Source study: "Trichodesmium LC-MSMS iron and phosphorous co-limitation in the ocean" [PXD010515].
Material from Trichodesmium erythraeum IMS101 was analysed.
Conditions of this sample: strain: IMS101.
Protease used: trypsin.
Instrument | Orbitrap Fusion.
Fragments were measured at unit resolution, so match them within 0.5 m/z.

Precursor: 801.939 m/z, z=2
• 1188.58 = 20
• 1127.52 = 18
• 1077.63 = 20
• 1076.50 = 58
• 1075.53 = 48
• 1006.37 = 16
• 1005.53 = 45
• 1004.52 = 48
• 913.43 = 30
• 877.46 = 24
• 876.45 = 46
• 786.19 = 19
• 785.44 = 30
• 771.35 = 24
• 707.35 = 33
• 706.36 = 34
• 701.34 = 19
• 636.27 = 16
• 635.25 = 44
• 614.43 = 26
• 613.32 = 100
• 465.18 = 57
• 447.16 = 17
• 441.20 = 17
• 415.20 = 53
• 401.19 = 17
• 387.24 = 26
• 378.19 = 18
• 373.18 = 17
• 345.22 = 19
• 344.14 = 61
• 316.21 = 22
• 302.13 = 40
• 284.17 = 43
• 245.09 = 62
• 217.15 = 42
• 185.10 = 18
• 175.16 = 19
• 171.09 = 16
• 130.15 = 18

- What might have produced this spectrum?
    MLVAIAGAGLAGLSC[Carbamidomethyl]AK (firm)

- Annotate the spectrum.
  y3+ 378.19 | y4+ 465.18 | y6+ 635.25 | y7+ 706.36 | y9+ 876.45 | y11+ 1004.52 | y12+ 1075.53 | y13+ 1188.58 | b2+ 245.09 | b3+ 344.14 | b4+ 415.20 | y1-NH3+ 130.15 | y4-H2O+ 447.16 | y8-H2O++ 401.19 | a2+ 217.15 | a3+ 316.21 | a4+ 387.24 | y6+ M+1 636.27 | y9+ M+1 877.46

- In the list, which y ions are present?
  y3, y4, y6, y7, y9, y11, y12 and y13.

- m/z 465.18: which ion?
  m/z: 465.18 | Ion: y4+ | Description: the last 4 residues (SCAK), charge 1+

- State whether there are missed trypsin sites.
  Missed sites: 0.

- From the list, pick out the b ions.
  b2, b3 and b4.